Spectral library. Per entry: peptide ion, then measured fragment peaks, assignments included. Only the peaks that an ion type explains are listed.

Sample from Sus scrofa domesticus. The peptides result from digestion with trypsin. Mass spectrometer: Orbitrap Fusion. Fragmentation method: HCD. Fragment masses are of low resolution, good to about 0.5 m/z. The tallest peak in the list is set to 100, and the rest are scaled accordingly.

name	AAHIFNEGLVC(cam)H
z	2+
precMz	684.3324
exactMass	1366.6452
质荷比|相对强度 [%]|归属
138.05|6|y1-H2O
156.02|77|y1
262.09|25|b3-H2O
280.14|100|b3
298.04|28|y2-H2O
316.08|49|y2
365.31|9|a4
393.20|21|b4
394.33|6|b4 M+1
415.17|14|y3
512.22|5|a5
540.23|7|b5
585.32|11|y5
783.34|7|b7
828.41|7|y7
840.35|9|b8
925.58|6|a9
953.56|13|b9
954.52|8|b9 M+1
975.50|14|y8
1052.63|6|b10
1053.57|5|b10 M+1
1088.45|9|y9
1089.52|7|y9 M+1
Chance of being right: 99%

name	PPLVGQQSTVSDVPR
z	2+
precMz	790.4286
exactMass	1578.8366
质荷比|相对强度 [%]|归属
167.06|15|a2
175.16|39|y1
195.10|21|b2
272.14|47|y2
308.24|47|b3
371.23|100|y3
372.12|15|y3 M+1
379.27|41|a4
407.28|31|b4
464.24|18|b5
592.45|17|b6
742.07|84|y14²⁺
773.38|18|y7
781.30|14|precursor-H2O²⁺
860.43|40|y8
861.54|24|y8 M+1
988.49|47|y9
1173.62|93|y11
1174.64|44|y11 M+1
1209.65|55|b12
1210.57|23|b12 M+1
1272.67|60|y12
1273.70|31|y12 M+1
1385.88|15|y13
Chance of being right: 99%